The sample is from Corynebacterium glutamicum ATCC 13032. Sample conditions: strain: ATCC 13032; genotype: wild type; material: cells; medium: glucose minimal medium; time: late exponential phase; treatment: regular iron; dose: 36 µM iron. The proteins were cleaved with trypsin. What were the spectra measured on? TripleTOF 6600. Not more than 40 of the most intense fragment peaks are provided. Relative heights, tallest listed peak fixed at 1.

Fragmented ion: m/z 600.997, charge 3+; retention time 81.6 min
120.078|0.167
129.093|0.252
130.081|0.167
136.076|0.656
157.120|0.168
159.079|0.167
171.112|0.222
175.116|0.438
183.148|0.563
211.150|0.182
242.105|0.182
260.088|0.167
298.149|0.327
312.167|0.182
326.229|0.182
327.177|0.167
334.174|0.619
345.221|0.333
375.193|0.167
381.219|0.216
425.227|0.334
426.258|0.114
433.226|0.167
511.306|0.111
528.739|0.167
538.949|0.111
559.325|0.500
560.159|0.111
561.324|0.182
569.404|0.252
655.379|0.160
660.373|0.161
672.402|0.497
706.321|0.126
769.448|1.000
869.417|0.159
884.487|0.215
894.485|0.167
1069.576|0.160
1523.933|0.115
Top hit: IYGLVGDSLNPIVDAVR 0.90
Mods: none
Theoretical neutral mass: 1799.9781 Da
Explained intensity: 43%
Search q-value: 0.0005
From protein: Thiamine pyrophosphate-requiring enzymes [acetolactate synthase, pyruvate dehydrogenase (Cytochrome), glyoxylate carboligase, phosphonopyruvate decarboxylase] (Cgl2610, Q8NMG5)
Species: Corynebacterium glutamicum
Annotation: 175.116: y1 | 345.221: y3 | 559.325: y5 | 672.402: y6 | 769.448: y7 | 334.174: b3 | 655.379: y6-NH3 | 171.112: internal GL | 136.076: imm(Y)